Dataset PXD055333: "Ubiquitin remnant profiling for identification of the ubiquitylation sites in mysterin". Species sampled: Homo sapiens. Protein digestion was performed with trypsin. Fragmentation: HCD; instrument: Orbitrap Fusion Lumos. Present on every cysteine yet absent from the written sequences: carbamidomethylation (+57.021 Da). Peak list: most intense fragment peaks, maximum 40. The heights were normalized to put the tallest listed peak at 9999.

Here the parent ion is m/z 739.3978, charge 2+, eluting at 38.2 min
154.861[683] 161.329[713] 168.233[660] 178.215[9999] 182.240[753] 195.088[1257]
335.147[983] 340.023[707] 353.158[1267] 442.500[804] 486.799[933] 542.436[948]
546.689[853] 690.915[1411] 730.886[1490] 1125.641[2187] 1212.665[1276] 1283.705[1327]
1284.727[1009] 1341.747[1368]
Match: HGASPELQK[GG]QIR, 90%
Formula: C62H104N22O20
Monoisotopic mass: 1476.7797 Da
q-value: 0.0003
Taxon: Homo sapiens
Measured neutral mass: 1476.781 Da
Order not fixed by the main ion series: H1-G2, P5-R12
Fragment ions:
154.861[683][none] 161.329[713][none] 168.233[660][none] 178.215[9999][none] 182.240[753][none] 195.088[1257][b2]
335.147[983][b4-H2O] 340.023[707][none] 353.158[1267][b4] 442.500[804][none] 486.799[933][none] 542.436[948][none]
546.689[853][none] 690.915[1411][none] 730.886[1490][precursor-NH3^2] 1125.641[2187][y8] 1212.665[1276][y9] 1283.705[1327][y10]
1284.727[1009][none] 1341.747[1368][none]